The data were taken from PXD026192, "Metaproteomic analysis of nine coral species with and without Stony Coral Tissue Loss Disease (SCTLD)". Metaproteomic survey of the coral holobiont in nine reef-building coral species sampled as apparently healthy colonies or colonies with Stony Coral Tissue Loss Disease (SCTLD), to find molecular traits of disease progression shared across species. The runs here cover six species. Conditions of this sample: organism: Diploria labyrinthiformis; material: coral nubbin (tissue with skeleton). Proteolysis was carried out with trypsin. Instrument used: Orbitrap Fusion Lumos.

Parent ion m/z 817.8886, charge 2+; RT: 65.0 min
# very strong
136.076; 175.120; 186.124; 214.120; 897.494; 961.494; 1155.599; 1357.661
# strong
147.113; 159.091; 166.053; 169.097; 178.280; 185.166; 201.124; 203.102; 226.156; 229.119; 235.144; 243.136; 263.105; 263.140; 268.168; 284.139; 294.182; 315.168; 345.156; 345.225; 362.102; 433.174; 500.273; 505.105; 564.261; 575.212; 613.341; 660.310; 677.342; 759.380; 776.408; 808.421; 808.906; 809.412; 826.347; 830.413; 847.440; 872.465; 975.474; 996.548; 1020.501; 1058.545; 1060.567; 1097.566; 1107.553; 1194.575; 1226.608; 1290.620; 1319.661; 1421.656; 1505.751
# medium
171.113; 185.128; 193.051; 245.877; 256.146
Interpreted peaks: {"186.124": "a2", "897.494": "y8-CH4SO", "1357.661": "y12-CH4SO", "214.120": "b2", "961.494": "y8", "175.120": "y1", "1290.620": "y11", "759.380": "y6-NH3", "677.342": "y5", "564.261": "y4", "613.341": "y5-CH4SO", "830.413": "y7-NH3", "1421.656": "y12", "1060.567": "y9", "660.310": "y5-NH3", "776.408": "y6", "362.102": "internal MDD", "847.440": "y7", "575.212": "b5", "345.156": "b3"}
Peptide candidates:
* NVMDDVNAVLNQM(ox)R 0.99
Modified residues: oxidation on M13
Molecular formula: C65H111N21O24S2
Matched intensity: 44%
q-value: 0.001
Measured neutral mass: 1633.763 Da
Residues the ladder does not order: N1-V2, N11-M13